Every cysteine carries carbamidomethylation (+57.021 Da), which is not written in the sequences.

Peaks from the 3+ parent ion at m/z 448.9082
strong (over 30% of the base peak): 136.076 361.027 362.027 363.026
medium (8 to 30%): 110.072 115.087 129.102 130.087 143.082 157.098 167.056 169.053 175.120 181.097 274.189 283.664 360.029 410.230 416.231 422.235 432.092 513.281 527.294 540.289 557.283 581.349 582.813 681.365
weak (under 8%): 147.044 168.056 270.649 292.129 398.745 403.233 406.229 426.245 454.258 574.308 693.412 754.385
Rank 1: YQTTGTHRPVGK [0.90]
Mods: none; Formula: C58H93N19O18; Theoretical neutral mass: 1343.6946 Da; Mass error: +6.1 ppm; Intensity explained: 28%; Bonds covered: 3 of 11; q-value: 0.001; Species: Mus musculus
Matched peaks: 110.072 [Imm-H], 129.102 [y1-H2O], 130.087 [y1-NH3], 136.076 [Imm-Y], 292.129 [b2], 426.245 [y8++], 527.294 [y10++], 582.813 [y11-NH3++], 693.412 [y6]

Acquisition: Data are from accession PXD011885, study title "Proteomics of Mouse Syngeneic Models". The sample was sourced from Mus musculus. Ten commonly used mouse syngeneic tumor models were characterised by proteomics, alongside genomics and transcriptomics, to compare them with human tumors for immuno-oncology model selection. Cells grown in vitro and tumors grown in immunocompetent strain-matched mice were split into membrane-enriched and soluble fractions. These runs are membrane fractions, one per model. Recorded for this sample: strain: EL4; tumor type: T cell lymphoma; extract: membrane-enriched fraction. Cleavage enzyme: trypsin. Mass spectrometer: Q Exactive. Fragmentation method: HCD.